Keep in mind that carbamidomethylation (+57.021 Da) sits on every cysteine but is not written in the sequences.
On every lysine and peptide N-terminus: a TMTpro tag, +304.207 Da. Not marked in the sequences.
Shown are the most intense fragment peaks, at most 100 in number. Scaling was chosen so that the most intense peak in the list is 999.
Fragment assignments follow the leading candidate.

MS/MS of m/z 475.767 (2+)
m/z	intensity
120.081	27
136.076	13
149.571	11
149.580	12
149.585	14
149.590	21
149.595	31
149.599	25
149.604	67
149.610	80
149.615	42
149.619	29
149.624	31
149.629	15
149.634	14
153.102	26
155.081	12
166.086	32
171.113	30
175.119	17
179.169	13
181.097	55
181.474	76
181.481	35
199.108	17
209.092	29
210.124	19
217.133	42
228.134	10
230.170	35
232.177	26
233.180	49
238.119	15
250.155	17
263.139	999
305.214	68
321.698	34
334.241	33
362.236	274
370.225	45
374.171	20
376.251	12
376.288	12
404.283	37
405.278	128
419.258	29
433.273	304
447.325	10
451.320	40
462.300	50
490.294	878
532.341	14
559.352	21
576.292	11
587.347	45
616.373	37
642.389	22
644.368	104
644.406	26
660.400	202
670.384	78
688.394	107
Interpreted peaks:
166.086	y1
263.139	y2
362.236	b1
433.273	b2
490.294	b3
587.347	b4
688.394	b5
670.384	b5-H2O
334.241	a1
405.278	a2
462.300	a3
559.352	a4
660.400	a5
155.081	int GP
171.113	int PT-CO
181.097	int PT-H2O
199.108	int PT
120.081	Imm-F
305.214	whole tag
ID: GAGPTPF
How sure: high
Chemical formula: C38[13C]7H68N8[15N]2O12
Matched intensity: 73%
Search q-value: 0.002
Neutral mass: 949.519 Da
Residues the ladder does not order: none

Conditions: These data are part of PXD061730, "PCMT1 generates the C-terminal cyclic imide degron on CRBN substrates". Species listed for the study: Homo sapiens and Mus musculus. The study tests whether the enzyme PCMT1 forms the C-terminal cyclic imide degron recognised by cereblon (CRBN), and how PCMT1 and CRBN regulate substrates such as GLUL and PPA1. The deposited runs are high-pH fractions of one TMT-multiplexed proteome of hippocampus from wild-type and Crbn knockout mice, with 4 mice per genotype. The sample: run type: fraction series; material: hippocampus; tmt channels: wild type and Crbn knockout mice (4 each); fraction: 4. Protein digestion was performed with trypsin. Acquisition details: instrument Orbitrap Eclipse, fragmentation HCD.